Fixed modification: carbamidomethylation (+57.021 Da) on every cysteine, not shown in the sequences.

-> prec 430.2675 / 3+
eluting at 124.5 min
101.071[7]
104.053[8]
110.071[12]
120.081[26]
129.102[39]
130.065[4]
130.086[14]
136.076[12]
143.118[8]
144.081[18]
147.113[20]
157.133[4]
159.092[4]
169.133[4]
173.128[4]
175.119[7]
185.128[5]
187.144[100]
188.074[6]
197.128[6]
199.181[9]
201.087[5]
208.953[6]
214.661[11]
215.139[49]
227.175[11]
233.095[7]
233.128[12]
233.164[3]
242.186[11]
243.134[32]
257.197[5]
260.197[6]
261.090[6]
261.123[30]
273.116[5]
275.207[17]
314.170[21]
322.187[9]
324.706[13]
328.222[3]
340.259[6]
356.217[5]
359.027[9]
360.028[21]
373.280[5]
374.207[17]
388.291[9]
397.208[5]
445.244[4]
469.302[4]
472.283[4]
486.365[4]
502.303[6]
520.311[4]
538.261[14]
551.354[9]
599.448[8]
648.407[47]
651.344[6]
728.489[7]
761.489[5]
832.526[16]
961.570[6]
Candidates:
#1 TLLEALPYIKK - 0.99
Modifications: none
Bond coverage: 9 of 10
Measured neutral mass: 1287.781 Da
Stretches of unproven order: T1-L2
Labelled peaks:
- 147.113: y1
- 275.207: y2
- 388.291: y3
- 551.354: y4
- 648.407: y5
- 324.706: y5²⁺
- 761.489: y6
- 832.526: y7
- 961.570: y8
- 215.139: b2
- 328.222: b3
- 129.102: y1-H2O
- 130.086: y1-NH3
- 257.197: y2-H2O
- 472.283: y8-H2O²⁺
- 197.128: b2-H2O
- 187.144: a2
- 157.133: int. AL-CO
- 185.128: int. AL
- 199.181: int. LL-CO
- 201.087: int. EA
- 227.175: int. LL
- 233.128: int. PY-CO
- 242.186: int. IK
- 243.134: int. LE
- 261.123: int. PY
- 314.170: int. LEA
- 356.217: int. LLE
- 374.207: int. LPY
- 445.244: int. ALPY
- 502.303: int. PYIK
- 136.076: imm Y

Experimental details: Sample details: organism: microbial mat metagenome (Epsilon- and Gammaproteobacteria); material: filamentous microbial biofilm; setting: shallow-water marine gas vent, about 3 m depth; extract: total protein, Laemmli buffer and urea, in-gel trypsin digest; method: label-free nanoLC-MS/MS, C18, Q Exactive HF, data-dependent acquisition. Proteolysis: trypsin.